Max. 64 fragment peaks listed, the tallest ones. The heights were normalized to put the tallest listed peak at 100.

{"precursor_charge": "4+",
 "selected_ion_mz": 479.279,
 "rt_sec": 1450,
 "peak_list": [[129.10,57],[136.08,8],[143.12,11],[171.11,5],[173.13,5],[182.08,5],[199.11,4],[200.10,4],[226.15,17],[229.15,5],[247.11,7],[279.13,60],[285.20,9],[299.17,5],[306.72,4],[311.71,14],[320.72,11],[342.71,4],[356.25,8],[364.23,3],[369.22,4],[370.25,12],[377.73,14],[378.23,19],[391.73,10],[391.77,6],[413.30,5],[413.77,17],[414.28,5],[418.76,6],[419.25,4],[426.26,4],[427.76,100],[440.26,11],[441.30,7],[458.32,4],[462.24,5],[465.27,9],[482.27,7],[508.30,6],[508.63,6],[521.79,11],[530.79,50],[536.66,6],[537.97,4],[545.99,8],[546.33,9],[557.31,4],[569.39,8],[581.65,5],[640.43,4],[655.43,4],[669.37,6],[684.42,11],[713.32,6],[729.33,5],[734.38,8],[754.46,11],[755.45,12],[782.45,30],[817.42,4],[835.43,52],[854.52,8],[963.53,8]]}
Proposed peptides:
1) RKGVKAVDPKTGREIPY: 99%
Theoretical neutral mass: 1913.0847 Da; Share of listed intensity explained: 60%; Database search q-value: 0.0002; Protein: Serine hydroxymethyltransferase, mitochondrial (SHMT2, P34897); Organism: Homo sapiens
Ion assignments: 136.08 = imm(Y) | 143.12 = internal-AV-CO | 171.11 = internal-AV | 182.08 = y1+ | 226.15 = internal-PK | 279.13 = y2+ | 311.71 = b6-H2O++ | 320.72 = b6++ | 370.25 = b7++ | 413.30 = a4+ | 418.76 = b8-H2O++ | 419.25 = b8-NH3++ | 427.76 = b8++ | 440.26 = y16++++ | 441.30 = b4+ | 482.27 = y8++ | 508.30 = b14+++ | 508.63 = b14+++ 13C | 521.79 = y9-H2O++ | 530.79 = y9++ | 545.99 = b15+++ | 546.33 = b15+++ 13C | 569.39 = b5+ | 640.43 = b6+ | 669.37 = internal-PKTGRE | 734.38 = y6+ | 817.42 = y7-H2O+ | 835.43 = y7+ | 854.52 = b8+ | 963.53 = y8+

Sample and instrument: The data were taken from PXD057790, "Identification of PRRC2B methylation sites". The origin of the sample is Homo sapiens. Sample conditions: strain: HEK 293T; extract: chymotrypsin digest. Peptides were produced with chymotrypsin as the protease. The instrument in this experiment was Q Exactive; ions were fragmented by HCD.